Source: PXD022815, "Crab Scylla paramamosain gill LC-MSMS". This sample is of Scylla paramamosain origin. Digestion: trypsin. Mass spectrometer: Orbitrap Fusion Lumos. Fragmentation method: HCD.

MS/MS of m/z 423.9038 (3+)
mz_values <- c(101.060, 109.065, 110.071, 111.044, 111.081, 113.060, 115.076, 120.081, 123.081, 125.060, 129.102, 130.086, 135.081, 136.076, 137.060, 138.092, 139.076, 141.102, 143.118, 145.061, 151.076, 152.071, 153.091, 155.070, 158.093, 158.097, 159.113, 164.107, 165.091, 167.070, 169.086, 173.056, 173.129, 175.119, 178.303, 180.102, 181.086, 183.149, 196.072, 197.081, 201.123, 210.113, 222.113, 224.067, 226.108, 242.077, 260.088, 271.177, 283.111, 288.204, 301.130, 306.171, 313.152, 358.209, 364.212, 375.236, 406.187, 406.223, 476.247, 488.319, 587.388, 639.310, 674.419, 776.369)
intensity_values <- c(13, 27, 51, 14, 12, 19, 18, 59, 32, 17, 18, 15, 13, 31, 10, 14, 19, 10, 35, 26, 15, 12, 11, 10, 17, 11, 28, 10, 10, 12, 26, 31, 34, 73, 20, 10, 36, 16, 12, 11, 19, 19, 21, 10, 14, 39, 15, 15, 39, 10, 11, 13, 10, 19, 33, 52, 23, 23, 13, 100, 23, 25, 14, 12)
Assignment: GIIPIHYTAER
Probability: 90%
Also possible: n/a
Modified residues: none | Formula: C58H92N16O16 | Monoisotopic mass: 1268.6877 Da | Precursor mass error: +1.5 ppm | Matched intensity: 18% | Bonds covered: 4 of 10 | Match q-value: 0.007 | Taxon: Scylla paramamosain | Measured neutral mass: 1268.690 Da
Peak annotations:
175.119: y1
110.071: immonium H
143.118: a2
136.076: immonium Y
639.310: y5
158.093: y1-NH3
476.247: y4
776.369: y6
Likely also present: DGSVISIR/2 at m/z 423.74, with b2 173.056, b3 260.088, y2 288.204, y3 375.236, y4 488.319, y5 587.388, y6 674.419